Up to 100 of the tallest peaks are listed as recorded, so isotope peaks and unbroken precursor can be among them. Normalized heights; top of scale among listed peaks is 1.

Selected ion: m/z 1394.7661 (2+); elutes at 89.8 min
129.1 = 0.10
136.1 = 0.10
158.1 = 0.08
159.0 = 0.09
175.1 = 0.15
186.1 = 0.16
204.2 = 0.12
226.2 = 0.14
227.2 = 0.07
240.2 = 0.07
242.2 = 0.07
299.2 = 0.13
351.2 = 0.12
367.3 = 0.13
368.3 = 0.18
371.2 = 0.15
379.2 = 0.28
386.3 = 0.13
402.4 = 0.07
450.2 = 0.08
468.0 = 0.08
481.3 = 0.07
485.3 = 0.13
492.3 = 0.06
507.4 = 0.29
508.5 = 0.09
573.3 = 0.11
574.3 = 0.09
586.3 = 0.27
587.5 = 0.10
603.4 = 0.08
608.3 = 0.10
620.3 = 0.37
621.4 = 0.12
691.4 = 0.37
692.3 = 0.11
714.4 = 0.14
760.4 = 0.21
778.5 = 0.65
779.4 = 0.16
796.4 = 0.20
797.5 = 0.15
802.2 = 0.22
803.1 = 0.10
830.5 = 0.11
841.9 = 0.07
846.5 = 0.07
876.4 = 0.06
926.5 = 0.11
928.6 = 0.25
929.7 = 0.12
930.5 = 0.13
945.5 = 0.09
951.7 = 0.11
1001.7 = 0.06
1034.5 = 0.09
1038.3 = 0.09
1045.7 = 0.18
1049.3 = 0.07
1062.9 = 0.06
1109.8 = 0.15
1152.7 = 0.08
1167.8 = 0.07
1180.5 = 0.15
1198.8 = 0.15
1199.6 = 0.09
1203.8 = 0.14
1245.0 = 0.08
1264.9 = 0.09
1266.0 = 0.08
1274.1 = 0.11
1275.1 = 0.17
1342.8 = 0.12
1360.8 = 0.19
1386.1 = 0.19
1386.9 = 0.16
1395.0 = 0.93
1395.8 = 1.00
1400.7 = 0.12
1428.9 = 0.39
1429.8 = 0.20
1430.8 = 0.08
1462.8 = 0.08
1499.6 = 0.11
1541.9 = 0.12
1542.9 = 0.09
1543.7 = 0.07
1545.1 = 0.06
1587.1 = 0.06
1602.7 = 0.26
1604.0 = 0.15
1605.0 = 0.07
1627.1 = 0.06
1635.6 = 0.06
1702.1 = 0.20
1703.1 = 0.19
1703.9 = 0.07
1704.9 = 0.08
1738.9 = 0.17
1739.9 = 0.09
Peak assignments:
y1 175.1
y5 573.3
y8 830.5
y9 929.7
y14 1428.9
y15 1541.9
b3 242.2
b4 379.2
b5 507.4
b6 620.3
b7 691.4
b8 778.5
b11 1045.7
b14 1360.8
y1-NH3 158.1
b6-NH3 603.4
b8-H2O 760.4
b14-H2O 1342.8
a4 351.2
parent-H2O 2+ 1386.1
b5 13C 508.5
b6 13C 621.4
b7 13C 692.3
b8 13C 779.4
y14 13C 1429.8
y15 13C 1542.9
Putative peptide: GLAHQLASPGLTTLPEASDVGSITLALR
Reliability: 0.99
Theoretical neutral mass: 2787.5131 Da
Mass error: +1.6 ppm
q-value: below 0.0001
Observed mass: 2787.518 Da

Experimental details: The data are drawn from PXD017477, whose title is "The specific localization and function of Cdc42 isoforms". Sampled organism(s): Homo sapiens. The study asks whether the two splice isoforms of CDC42, the ubiquitous (CDC42u) and the brain isoform (CDC42b), bind different partners. GFP-tagged constitutively active forms of each isoform, and a GFP-only control, were expressed in HEK cells and pulled down with GFP-Trap beads. Co-precipitated proteins were identified by LC-MS/MS with 4 replicates per condition. Experimental condition: strain: HEK; material: cell lysate; extract: GFP-Trap immunoprecipitation, on-bead trypsin/LysC digest; time: 2 days after transfection. Protein cleavage by trypsin. MS instrument: Orbitrap Fusion | fragmentation: HCD. Fragment masses are of low resolution, good to about 0.5 m/z.